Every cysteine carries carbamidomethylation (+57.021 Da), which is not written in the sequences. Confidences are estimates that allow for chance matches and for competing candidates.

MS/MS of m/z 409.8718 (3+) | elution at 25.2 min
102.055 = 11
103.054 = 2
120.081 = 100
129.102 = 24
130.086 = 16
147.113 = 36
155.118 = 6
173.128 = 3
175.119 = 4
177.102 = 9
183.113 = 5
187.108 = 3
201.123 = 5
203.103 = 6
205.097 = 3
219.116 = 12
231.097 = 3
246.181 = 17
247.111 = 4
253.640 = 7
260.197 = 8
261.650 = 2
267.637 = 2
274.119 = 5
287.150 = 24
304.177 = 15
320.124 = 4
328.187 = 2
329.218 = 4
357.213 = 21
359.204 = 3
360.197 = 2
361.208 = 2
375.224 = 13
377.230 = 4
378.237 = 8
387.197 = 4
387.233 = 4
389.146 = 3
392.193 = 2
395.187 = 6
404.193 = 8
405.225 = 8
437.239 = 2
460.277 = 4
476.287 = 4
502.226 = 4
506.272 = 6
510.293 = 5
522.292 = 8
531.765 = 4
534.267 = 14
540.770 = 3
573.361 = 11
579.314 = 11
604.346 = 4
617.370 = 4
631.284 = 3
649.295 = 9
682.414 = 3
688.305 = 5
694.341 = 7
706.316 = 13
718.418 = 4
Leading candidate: FRTEDGFS[+27.9949]LK
Confidence: strong, 90%
Next best: none in contention
Formula: C55H82N14O18 | Calculated monoisotopic mass: 1226.5932 Da | Precursor error: +0.3 ppm | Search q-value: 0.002 | From protein: Antithrombin-III (Serpinc1, P32261) | Position in protein: 356-365 | Species: Mus musculus | Precursor neutral mass: 1226.594 Da
Explained peaks:
102.055 = 11 [Imm-E]
103.054 = 2 [none]
120.081 = 100 [Imm-F]
129.102 = 24 [y1-H2O]
130.086 = 16 [y1-NH3]
147.113 = 36 [y1]
155.118 = 6 [none]
173.128 = 3 [none]
175.119 = 4 [none]
177.102 = 9 [internal GF-CO]
183.113 = 5 [none]
187.108 = 3 [none]
201.123 = 5 [none]
203.103 = 6 [internal TE-CO]
205.097 = 3 [internal GF]
219.116 = 12 [none]
231.097 = 3 [internal TE]
246.181 = 17 [none]
247.111 = 4 [none]
253.640 = 7 [none]
260.197 = 8 [y2]
261.650 = 2 [y4²⁺]
267.637 = 2 [b4²⁺]
274.119 = 5 [none]
287.150 = 24 [b2-NH3]
304.177 = 15 [b2]
320.124 = 4 [internal DGF]
328.187 = 2 [none]
329.218 = 4 [none]
357.213 = 21 [y3-H2O]
359.204 = 3 [none]
360.197 = 2 [none]
361.208 = 2 [none]
375.224 = 13 [y3]
377.230 = 4 [a3]
378.237 = 8 [none]
387.197 = 4 [internal RTE]
387.233 = 4 [none]
389.146 = 3 [none]
392.193 = 2 [none]
395.187 = 6 [none]
404.193 = 8 [parent-NH3³⁺]
405.225 = 8 [b3]
437.239 = 2 [none]
460.277 = 4 [none]
476.287 = 4 [none]
502.226 = 4 [internal RTED]
506.272 = 6 [a4]
510.293 = 5 [none]
522.292 = 8 [y4]
531.765 = 4 [y9-H2O²⁺]
534.267 = 14 [b4]
540.770 = 3 [y9²⁺]
573.361 = 11 [none]
579.314 = 11 [y5]
604.346 = 4 [none]
617.370 = 4 [none]
631.284 = 3 [b5-H2O]
649.295 = 9 [b5]
682.414 = 3 [none]
688.305 = 5 [b6-H2O]
694.341 = 7 [y6]
706.316 = 13 [b6]
718.418 = 4 [none]

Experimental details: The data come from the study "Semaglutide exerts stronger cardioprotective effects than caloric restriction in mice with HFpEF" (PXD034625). Source organism: Mus musculus. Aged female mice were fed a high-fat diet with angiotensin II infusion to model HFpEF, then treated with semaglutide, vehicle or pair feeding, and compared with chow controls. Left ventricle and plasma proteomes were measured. Conditions of this sample: material: blood plasma. Peptides were produced with trypsin as the protease. Acquired with HCD fragmentation.